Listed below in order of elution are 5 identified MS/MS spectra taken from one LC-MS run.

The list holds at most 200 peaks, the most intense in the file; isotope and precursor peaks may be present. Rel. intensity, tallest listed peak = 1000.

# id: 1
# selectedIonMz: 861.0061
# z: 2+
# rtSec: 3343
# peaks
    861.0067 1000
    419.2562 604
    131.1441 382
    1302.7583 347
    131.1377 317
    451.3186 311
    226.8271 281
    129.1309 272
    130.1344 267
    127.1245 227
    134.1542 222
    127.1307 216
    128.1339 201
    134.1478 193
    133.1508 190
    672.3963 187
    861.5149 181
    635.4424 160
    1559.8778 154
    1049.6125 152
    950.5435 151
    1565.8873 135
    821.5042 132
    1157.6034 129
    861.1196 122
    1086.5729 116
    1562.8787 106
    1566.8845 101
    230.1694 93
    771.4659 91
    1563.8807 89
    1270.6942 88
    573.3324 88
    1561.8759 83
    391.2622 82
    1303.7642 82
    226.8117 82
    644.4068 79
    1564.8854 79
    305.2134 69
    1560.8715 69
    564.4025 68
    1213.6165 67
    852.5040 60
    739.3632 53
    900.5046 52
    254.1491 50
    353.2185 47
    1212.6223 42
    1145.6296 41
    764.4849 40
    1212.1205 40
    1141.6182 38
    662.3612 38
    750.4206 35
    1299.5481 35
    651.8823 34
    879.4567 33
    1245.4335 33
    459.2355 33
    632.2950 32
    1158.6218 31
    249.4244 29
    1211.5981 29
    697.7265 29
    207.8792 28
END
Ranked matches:
1) (tmtpro)-NPGVVEGEAIK(tmtpro) (99%)
Identified fragments:
- 861.0067: precursor++
- 419.2562: b1
- 131.1441: tag reporter
- 1302.7583: y10
- 131.1377: tag reporter
- 451.3186: y1
- 129.1309: tag reporter
- 130.1344: tag reporter
- 127.1245: tag reporter
- 134.1542: tag reporter
- 127.1307: tag reporter
- 128.1339: tag reporter
- 134.1478: tag reporter
- 133.1508: tag reporter
- 672.3963: b4
- 861.5149: precursor++ isotope
- 635.4424: y3
- 1049.6125: y7
- 950.5435: y6
- 821.5042: y5
- 1157.6034: b9
- 1086.5729: b8
- 771.4659: b5
- 1270.6942: b10
- 573.3324: b3
- 391.2622: a1
- 1303.7642: y10 isotope
- 644.4068: a4
- 305.2134: intact tag
- 564.4025: y2
- 900.5046: b6
- 254.1491: int PGV
- 353.2185: int PGVV
- 764.4849: y4
- 651.8823: y10++

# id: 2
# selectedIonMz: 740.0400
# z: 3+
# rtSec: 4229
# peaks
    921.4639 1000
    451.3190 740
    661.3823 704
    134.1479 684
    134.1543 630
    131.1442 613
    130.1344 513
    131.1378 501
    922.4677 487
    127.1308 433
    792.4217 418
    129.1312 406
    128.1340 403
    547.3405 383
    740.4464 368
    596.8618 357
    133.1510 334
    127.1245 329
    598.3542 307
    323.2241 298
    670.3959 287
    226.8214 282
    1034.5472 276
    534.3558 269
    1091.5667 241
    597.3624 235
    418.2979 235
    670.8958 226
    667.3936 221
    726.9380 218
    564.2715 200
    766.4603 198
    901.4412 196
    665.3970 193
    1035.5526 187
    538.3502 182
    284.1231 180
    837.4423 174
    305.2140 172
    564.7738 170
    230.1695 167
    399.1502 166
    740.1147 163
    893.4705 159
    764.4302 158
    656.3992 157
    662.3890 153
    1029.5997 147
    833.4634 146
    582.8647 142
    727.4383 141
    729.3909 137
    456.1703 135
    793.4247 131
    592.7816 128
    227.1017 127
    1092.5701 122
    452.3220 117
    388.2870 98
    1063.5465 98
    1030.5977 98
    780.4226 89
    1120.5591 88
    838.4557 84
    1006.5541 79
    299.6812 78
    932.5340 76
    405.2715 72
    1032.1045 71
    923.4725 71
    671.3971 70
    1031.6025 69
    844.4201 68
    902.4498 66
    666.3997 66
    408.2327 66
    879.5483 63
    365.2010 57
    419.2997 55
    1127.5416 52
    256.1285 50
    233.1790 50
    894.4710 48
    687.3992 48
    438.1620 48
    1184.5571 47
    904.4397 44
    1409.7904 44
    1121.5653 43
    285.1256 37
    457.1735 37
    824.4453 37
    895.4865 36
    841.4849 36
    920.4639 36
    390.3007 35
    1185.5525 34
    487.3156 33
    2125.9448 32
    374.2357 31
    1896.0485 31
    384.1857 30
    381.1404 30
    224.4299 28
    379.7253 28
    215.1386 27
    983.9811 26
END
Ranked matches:
1) (tmtpro)-LENMEIGPEGDMM(ox)K(tmtpro) (99%)
Identified fragments:
- 921.4639: b5
- 451.3190: y1
- 661.3823: b3
- 134.1479: tag reporter
- 134.1543: tag reporter
- 131.1442: tag reporter
- 130.1344: tag reporter
- 131.1378: tag reporter
- 922.4677: b5 isotope
- 127.1308: tag reporter
- 792.4217: b4
- 129.1312: tag reporter
- 128.1340: tag reporter
- 547.3405: b2
- 133.1510: tag reporter
- 127.1245: tag reporter
- 598.3542: y2
- 1034.5472: b6
- 534.3558: y2-CH4SO
- 1091.5667: b7
- 418.2979: b1
- 564.2715: y7++
- 901.4412: y5
- 665.3970: y3-CH4SO
- 1035.5526: b6 isotope
- 284.1231: int GPE
- 837.4423: y5-CH4SO
- 305.2140: intact tag
- 564.7738: y7++ isotope
- 399.1502: int PEGD
- 893.4705: a5
- 764.4302: a4
- 662.3890: b3 isotope
- 729.3909: y3
- 793.4247: b4 isotope
- 592.7816: y8++
- 227.1017: int PE
- 1092.5701: b7 isotope
- 452.3220: y1 isotope
- 780.4226: y4-CH4SO
- 1120.5591: y8-CH4SO
- 1006.5541: a6
- 299.6812: y2++
- 923.4725: b5 2nd isotope
- 844.4201: y4
- 902.4498: y5 isotope
- 666.3997: y3-CH4SO isotope
- 365.2010: y3++
- 419.2997: b1 isotope
- 1127.5416: y7
- 894.4710: a5 isotope
- 1184.5571: y8
- 904.4397: b5-NH3
- 1121.5653: y8-CH4SO isotope
- 285.1256: int GPE isotope
- 390.3007: a1
- 1185.5525: y8 isotope

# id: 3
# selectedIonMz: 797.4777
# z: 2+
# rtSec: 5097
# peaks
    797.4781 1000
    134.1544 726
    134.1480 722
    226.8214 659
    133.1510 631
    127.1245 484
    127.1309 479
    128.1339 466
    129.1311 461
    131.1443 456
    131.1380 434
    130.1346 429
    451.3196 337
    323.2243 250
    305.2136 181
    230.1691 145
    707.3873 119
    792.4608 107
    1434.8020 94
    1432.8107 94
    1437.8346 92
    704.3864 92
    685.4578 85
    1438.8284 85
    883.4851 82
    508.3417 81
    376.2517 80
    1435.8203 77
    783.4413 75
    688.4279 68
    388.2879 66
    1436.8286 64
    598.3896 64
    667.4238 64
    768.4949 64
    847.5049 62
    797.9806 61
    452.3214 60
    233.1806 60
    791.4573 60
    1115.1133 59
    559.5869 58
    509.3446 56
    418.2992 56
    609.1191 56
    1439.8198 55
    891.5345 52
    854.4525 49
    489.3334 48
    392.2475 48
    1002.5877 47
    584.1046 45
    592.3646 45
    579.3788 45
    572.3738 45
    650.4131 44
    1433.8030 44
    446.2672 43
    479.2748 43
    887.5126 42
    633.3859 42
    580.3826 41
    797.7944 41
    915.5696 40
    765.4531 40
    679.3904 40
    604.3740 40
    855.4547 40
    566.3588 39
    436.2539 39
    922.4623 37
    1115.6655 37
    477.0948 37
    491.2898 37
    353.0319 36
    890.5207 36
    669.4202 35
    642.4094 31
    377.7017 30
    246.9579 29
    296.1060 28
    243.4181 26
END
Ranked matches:
1) (tmtpro)-SSLSFGLFK(tmtpro) (99%)
Identified fragments:
- 797.4781: precursor++
- 134.1544: tag reporter
- 134.1480: tag reporter
- 133.1510: tag reporter
- 127.1245: tag reporter
- 127.1309: tag reporter
- 128.1339: tag reporter
- 129.1311: tag reporter
- 131.1443: tag reporter
- 131.1380: tag reporter
- 130.1346: tag reporter
- 451.3196: y1
- 305.2136: intact tag
- 883.4851: b6
- 598.3896: y2
- 768.4949: y4
- 797.9806: precursor++ isotope
- 452.3214: y1 isotope
- 392.2475: b1
- 1002.5877: y6
- 592.3646: b3
- 479.2748: b2
- 580.3826: y2-H2O
- 915.5696: y5
- 679.3904: b4
- 1115.6655: y7

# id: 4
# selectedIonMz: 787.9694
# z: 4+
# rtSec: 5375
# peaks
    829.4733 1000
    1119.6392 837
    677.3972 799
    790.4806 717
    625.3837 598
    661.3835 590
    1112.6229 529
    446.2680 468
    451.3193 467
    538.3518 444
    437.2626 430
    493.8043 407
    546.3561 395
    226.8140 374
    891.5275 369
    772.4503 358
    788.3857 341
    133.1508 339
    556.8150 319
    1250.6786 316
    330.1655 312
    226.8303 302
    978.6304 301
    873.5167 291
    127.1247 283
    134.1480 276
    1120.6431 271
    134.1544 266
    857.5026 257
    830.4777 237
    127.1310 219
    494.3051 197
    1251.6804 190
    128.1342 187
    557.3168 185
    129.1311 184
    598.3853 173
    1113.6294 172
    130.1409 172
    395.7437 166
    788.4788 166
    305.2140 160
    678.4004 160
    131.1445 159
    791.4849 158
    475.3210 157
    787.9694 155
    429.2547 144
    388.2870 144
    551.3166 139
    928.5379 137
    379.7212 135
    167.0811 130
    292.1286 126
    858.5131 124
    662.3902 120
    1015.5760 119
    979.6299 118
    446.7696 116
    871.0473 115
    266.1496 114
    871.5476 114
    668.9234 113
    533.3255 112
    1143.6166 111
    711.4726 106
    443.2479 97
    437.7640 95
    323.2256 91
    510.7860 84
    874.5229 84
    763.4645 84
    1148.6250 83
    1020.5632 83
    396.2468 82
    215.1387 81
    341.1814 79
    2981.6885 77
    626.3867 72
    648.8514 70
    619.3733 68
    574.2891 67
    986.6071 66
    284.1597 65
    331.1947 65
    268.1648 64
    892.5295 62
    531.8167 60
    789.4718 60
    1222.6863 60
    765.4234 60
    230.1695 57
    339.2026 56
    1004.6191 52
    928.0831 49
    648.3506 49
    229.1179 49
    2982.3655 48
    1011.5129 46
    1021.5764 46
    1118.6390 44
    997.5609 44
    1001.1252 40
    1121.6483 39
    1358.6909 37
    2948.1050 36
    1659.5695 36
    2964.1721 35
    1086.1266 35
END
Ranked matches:
1) (tmtpro)-DIQPVYQFLTTQK(tmtpro)PGLIFK(tmtpro) (99%)
Identified fragments:
- 661.3835: b3
- 451.3193: y1
- 133.1508: tag reporter
- 978.6304: y6
- 127.1247: tag reporter
- 134.1480: tag reporter
- 134.1544: tag reporter
- 857.5026: b5
- 127.1310: tag reporter
- 128.1342: tag reporter
- 129.1311: tag reporter
- 598.3853: y2
- 130.1409: tag reporter
- 305.2140: intact tag
- 131.1445: tag reporter
- 787.9694: precursor++++
- 858.5131: b5 isotope
- 662.3902: b3 isotope
- 979.6299: y6 isotope
- 871.0473: y10++
- 871.5476: y10++ isotope
- 533.3255: b2
- 711.4726: y3
- 1148.6250: b7
- 1020.5632: b6
- 1001.1252: y12++
- 1086.1266: b13++
Apparently also in the isolation window: (tmtpro)-GIAMLTIDMPSVGFSSK(tmtpro)/3 at m/z 788.11, with b2 475.3210, y2 538.3518, b3 546.3561, y3 625.3837, b4 677.3972, y4 772.4503, b5 790.4806, y5 829.4733, b6 891.5275, y6 928.5379, b7 1004.6191, y7 1015.5760, y8 1112.6229, b8 1119.6392, b9 1250.6786, y10 1358.6909

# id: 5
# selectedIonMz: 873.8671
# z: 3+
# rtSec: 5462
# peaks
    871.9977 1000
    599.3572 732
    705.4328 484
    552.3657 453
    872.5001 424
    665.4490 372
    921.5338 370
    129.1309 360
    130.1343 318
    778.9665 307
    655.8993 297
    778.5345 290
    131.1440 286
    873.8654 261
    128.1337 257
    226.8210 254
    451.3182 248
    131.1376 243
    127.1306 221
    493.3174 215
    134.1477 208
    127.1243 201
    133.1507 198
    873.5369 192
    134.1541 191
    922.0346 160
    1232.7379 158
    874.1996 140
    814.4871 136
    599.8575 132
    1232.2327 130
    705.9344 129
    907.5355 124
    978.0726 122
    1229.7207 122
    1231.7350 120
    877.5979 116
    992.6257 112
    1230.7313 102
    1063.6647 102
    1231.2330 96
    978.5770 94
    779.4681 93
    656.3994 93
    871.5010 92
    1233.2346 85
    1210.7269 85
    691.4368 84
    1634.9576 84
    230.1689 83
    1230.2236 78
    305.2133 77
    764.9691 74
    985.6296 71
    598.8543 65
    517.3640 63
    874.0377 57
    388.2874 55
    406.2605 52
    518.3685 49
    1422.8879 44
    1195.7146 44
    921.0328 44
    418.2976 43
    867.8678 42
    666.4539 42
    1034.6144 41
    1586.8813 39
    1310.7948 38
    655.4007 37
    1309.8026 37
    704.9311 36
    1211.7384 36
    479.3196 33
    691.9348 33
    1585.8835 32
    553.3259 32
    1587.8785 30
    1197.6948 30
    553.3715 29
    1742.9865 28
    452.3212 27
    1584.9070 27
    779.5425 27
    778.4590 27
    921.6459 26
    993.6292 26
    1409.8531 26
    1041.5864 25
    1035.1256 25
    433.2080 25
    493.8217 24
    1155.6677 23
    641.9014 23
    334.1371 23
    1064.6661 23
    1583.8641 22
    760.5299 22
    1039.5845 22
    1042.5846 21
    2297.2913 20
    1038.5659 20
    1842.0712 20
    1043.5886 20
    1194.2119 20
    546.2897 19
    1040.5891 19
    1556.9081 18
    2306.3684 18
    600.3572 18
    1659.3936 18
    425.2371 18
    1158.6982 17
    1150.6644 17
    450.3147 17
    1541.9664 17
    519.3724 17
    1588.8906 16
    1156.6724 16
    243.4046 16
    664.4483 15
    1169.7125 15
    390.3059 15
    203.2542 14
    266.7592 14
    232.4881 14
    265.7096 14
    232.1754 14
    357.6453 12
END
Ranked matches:
1) (tmtpro)-TFK(tmtpro)PDIVFADVLLTK(tmtpro) (99%)
Identified fragments:
- 871.9977: b10++
- 599.3572: b5++
- 705.4328: b7++
- 552.3657: y2
- 872.5001: b10++ isotope
- 665.4490: y3
- 921.5338: b11++
- 129.1309: tag reporter
- 130.1343: tag reporter
- 778.9665: b8++
- 655.8993: b6++
- 778.5345: y4
- 131.1440: tag reporter
- 873.8654: precursor+++
- 128.1337: tag reporter
- 451.3182: y1
- 131.1376: tag reporter
- 127.1306: tag reporter
- 493.3174: b3++
- 134.1477: tag reporter
- 127.1243: tag reporter
- 133.1507: tag reporter
- 134.1541: tag reporter
- 922.0346: b11++ isotope
- 874.1996: precursor+++ isotope
- 814.4871: b9++
- 599.8575: b5++ isotope
- 705.9344: b7++ isotope
- 978.0726: b12++
- 877.5979: y5
- 992.6257: y6
- 1063.6647: y7
- 978.5770: b12++ isotope
- 779.4681: b8++ isotope
- 656.3994: b6++ isotope
- 1210.7269: y8
- 1634.9576: y12
- 305.2133: intact tag
- 985.6296: b3
- 406.2605: b1
- 1422.8879: y10
- 867.8678: precursor-H2O+++
- 666.4539: y3 isotope
- 1034.6144: b13++
- 1310.7948: b6
- 655.4007: y9++
- 1309.8026: y9
- 1211.7384: y8 isotope
- 553.3259: b2
- 1197.6948: b5
- 553.3715: y2 isotope
- 1742.9865: b10
- 452.3212: y1 isotope
- 779.5425: y4 isotope
- 993.6292: y6 isotope
- 1409.8531: b7
- 433.2080: int VFAD
- 493.8217: b3++ isotope
- 334.1371: int FAD
- 1064.6661: y7 isotope
- 760.5299: y4-H2O
- 1842.0712: b11
- 600.3572: b5++ 2nd isotope
- 425.2371: int PDIV
- 1169.7125: a5

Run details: Species: Bdellovibrio bacteriovorus HD100. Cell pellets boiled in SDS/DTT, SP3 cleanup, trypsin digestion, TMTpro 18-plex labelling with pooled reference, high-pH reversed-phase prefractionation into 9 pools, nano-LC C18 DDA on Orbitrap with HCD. Sample details: strain: HD100 and K-12 MG1655; material: cell pellet; genotype: wild type; medium: Ca/HEPES buffer. Proteins were proteolysed with trypsin. Source instrument: Orbitrap Fusion Lumos.